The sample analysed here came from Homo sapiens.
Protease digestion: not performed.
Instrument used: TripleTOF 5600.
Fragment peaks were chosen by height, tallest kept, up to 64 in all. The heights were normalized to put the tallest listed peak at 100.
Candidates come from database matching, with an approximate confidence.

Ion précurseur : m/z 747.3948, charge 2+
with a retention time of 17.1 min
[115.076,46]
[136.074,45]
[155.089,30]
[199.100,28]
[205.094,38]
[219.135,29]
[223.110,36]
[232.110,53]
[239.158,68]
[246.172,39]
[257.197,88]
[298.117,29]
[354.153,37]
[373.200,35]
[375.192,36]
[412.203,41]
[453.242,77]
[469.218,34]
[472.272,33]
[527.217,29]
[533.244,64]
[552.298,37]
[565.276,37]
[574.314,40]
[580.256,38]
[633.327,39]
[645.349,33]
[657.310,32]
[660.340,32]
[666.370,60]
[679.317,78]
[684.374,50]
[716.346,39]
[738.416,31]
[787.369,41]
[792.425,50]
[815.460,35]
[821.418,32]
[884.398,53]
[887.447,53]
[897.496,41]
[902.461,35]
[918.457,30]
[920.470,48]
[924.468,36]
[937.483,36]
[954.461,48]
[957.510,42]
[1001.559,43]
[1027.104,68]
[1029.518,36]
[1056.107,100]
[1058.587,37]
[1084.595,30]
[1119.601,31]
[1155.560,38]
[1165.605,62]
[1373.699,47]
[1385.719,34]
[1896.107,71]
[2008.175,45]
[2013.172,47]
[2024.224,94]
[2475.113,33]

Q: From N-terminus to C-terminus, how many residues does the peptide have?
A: Residues: 15.

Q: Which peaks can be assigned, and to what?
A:
* 375.192 = y4
* 574.314 = y6 +KA
* 815.460 = y8 +IQ
* 1001.559 = y10 +SV
* 1058.587 = y11 +G
* 205.094 = b2 +GF
* 580.256 = b6
* 679.317 = b7 +V
* 792.425 = b8 +I
* 920.470 = b9 +Q
* 1119.601 = b11 +KA
* 645.349 = b13^2 +LG
* 684.374 = y7-H2O
* 897.496 = y9-NH3
* 902.461 = b9-H2O
* 738.416 = precursor-H2O^2

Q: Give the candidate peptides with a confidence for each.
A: GFCKGSVIQKALGGE (99%)

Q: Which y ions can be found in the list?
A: y4, y6, y8, y10 and y11.

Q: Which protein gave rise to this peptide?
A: Alpha-2-HS-glycoprotein (AHSG, P12763, Bos taurus), residues 228 to 242.

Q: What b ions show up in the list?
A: b2, b6, b7, b8, b9, b11 and b13.

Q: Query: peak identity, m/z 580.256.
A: That's b6 at m/z 580.256, in other words the first 6 residues (GFCKGS), charge 1+.